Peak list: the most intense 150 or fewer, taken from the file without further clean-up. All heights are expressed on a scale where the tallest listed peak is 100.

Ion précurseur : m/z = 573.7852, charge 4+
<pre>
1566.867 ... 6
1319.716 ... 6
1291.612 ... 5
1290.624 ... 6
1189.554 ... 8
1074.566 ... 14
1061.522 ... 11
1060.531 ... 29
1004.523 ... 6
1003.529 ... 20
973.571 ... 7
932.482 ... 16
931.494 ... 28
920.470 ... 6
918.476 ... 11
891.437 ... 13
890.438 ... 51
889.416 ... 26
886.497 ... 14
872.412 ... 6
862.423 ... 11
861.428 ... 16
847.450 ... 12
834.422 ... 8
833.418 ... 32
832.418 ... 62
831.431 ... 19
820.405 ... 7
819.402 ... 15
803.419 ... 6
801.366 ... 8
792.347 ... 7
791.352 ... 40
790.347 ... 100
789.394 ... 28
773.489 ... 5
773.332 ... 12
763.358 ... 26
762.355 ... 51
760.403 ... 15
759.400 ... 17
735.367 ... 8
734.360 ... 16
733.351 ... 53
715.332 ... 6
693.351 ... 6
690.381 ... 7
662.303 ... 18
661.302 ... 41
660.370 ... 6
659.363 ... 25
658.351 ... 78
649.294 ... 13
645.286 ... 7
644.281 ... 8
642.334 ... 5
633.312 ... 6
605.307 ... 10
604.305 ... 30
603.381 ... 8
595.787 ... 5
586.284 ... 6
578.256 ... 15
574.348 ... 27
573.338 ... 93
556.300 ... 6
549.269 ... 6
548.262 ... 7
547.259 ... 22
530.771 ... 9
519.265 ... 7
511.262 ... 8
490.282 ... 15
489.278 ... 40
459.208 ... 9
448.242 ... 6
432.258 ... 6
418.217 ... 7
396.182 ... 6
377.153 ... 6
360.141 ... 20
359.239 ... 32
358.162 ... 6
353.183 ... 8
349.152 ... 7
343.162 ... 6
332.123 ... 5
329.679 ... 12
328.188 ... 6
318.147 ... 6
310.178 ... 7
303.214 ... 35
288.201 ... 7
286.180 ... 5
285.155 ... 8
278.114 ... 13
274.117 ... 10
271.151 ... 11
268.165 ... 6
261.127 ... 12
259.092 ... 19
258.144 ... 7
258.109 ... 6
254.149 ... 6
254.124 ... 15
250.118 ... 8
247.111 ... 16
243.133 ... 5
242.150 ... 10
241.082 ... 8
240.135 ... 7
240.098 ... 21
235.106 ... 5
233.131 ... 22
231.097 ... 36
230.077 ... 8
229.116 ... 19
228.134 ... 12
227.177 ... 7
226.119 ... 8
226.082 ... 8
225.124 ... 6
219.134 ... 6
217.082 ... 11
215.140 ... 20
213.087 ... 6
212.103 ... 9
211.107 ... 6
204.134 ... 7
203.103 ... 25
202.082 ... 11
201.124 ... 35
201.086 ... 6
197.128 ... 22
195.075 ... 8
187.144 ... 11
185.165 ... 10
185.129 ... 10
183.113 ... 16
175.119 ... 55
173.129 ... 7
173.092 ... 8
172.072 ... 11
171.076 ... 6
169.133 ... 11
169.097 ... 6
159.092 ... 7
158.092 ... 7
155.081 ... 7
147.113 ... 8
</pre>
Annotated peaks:
ion	m/z
b6	790.347
y7	832.418
y1	175.119
y6	733.351
a6	762.355
b5	661.302
y4	489.278
b6 isotope	791.352
y2	303.214
y7 isotope	833.418
y5	604.305
y9	1060.531
y8	931.494
a6 isotope	763.358
b7	889.416
b4	547.259
int TEE	360.141
b5 isotope	662.303
y6 isotope	734.360
a7	861.428
y4 isotope	490.282
b2-NH3	254.124
b6-NH3	773.332
a7 isotope	862.423
b2	271.151
y5 isotope	605.307
y9++	530.771
int TEEV	459.208
y10	1189.554
y7 2nd isotope	834.422
b5-NH3	644.281
y6 2nd isotope	735.367
a4	519.265
b3	418.217
y1-NH3	158.092
int EVV-H2O	310.178
b4 isotope	548.262
y11	1290.624
y3	432.258
y12-H2O++	693.351
int EEV	358.162
y5-H2O	586.284
a5	633.312
y6-H2O	715.332
int EVV	328.188
int NEV	343.162
Leading candidate: NRFENEVITEEVVEDGEKR
Conf.: 99%
Formula: C96H154N28O37
Monoisotopic mass: 2291.1030 Da
Precursor mass error: +3.8 ppm
Intensity explained: 42%
Source protein: Acetyl-CoA carboxylase (MMYC01_204157, A0A175W6D6)
Observed mass: 2291.112 Da
Order not shown by the fragments: N1-R2

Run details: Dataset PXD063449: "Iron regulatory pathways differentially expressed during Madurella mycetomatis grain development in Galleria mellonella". Derived from Madurella mycetomatis. Recorded for this sample: strain: MM55; material: mycelia; treatment: iron limitation; time: 7 days; medium: iron-deplete yeast nitrogen base with glucose and glutamine, pH 6.5; extract: SDS lysate, FASP tryptic digest. The peptides result from digestion with trypsin. Mass spectrometer Q Exactive, fragmentation HCD.